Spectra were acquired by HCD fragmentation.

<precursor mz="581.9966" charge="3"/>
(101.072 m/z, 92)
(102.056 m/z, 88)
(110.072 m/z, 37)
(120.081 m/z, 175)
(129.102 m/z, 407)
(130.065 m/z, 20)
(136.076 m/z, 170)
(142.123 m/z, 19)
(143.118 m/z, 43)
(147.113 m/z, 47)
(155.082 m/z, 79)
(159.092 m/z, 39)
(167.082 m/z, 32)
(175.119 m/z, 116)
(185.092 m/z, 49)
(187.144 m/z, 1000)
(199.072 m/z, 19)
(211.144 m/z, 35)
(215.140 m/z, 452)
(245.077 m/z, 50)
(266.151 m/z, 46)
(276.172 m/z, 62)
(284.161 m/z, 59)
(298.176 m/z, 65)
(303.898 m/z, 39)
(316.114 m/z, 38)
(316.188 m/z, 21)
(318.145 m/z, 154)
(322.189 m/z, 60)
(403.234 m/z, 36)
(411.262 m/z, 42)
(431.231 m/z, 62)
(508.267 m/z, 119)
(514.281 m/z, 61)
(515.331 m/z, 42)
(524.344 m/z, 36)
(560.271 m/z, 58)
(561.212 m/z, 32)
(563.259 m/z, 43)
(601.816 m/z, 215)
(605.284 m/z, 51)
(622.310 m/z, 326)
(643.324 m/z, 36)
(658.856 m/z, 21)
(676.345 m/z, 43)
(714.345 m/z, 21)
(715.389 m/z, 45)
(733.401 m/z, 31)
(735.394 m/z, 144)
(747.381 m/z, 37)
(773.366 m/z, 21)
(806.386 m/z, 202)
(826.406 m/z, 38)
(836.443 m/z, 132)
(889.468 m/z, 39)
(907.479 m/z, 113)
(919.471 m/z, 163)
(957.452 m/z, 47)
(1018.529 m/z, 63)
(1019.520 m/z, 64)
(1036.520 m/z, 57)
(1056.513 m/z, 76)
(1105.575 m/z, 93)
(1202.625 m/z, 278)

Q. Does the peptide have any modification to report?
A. No modification to report.

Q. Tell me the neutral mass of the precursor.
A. The expression (m/z − 1.00728) × 3 evaluates to 1742.968 Da.

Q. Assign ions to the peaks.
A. 102.056 [immonium E]; 110.072 [immonium H]; 129.102 [y1-H2O+]; 136.076 [immonium Y]; 147.113 [y1+]; 167.082 [int PS-H2O]; 185.092 [int PS]; 187.144 [a2+]; 211.144 [int IP]; 215.140 [b2+]; 266.151 [int PSV-H2O]; 284.161 [int PSV]; 298.176 [b3-H2O+]; 316.188 [b3+]; 411.262 [b4-H2O+]; 514.281 [y4+]; 524.344 [b5-H2O+]; 561.212 [int YEHM]; 601.816 [y10++]; 643.324 [y5+]; 806.386 [y6+]; 919.471 [y7+]; 1105.575 [y9+]; 1202.625 [y10+]

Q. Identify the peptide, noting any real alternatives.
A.
1. TLTIIPSVIYEHMVK (0.99)

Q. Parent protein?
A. Syntenin-2 (SDCBP2, Q9H190), residues 260 to 274.